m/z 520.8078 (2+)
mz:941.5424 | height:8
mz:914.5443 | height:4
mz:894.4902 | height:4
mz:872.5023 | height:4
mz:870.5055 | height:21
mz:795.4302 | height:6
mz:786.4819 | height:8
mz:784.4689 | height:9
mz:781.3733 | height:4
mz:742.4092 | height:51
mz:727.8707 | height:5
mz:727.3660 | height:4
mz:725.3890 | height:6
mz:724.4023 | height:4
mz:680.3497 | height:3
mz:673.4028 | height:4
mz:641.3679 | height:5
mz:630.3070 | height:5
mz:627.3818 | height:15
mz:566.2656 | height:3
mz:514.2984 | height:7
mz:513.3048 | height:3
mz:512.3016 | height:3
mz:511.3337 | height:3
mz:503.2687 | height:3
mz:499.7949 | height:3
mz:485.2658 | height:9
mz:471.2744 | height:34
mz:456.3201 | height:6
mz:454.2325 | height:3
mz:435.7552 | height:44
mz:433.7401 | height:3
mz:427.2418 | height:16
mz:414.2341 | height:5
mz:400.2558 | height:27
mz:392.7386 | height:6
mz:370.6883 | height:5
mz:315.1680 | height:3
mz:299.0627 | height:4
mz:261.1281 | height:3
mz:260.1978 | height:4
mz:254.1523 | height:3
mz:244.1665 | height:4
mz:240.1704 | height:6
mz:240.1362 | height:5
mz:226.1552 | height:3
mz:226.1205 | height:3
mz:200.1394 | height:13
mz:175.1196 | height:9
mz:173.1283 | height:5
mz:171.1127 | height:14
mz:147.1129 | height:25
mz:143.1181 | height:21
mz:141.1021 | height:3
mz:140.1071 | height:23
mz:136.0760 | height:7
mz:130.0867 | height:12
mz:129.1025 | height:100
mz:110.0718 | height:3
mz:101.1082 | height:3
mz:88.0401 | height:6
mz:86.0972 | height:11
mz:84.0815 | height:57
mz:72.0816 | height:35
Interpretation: VAKDLNPGVK - 99%
Calculated monoisotopic mass: 1039.6026 Da | Error: -1.5 ppm | Bond coverage: 8 of 9 | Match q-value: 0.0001 | Protein match: LIM and cysteine-rich domains protein 1 (LMCD1, Q9NZU5) | Position in protein: 4-13 | Order taken from the database: P7-G8
Ions assigned: {"72.0816": "immonium V", "84.0815": "immonium K-NH3", "86.0972": "immonium L/I", "88.0401": "immonium D", "101.1082": "immonium K", "129.1025": "y1-H2O", "130.0867": "y1-NH3", "143.1181": "a2", "147.1129": "y1", "171.1127": "b2", "200.1394": "int(AK)", "254.1523": "int(PGV)", "315.1680": "int(AKD)", "400.2558": "y4", "414.2341": "b4", "427.2418": "y8-NH3++", "435.7552": "y8++", "471.2744": "y9++", "514.2984": "y5", "627.3818": "y6", "641.3679": "b6", "724.4023": "y7-H2O", "725.3890": "y7-NH3", "742.4092": "y7", "795.4302": "b8", "870.5055": "y8", "941.5424": "y9"}

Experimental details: The sample material stems from Homo sapiens. Sample details: strain: U2OS; material: cells (histone gel bands from total extract). The protease used was trypsin. The spectra come from Q Exactive HF, and fragmentation was by HCD.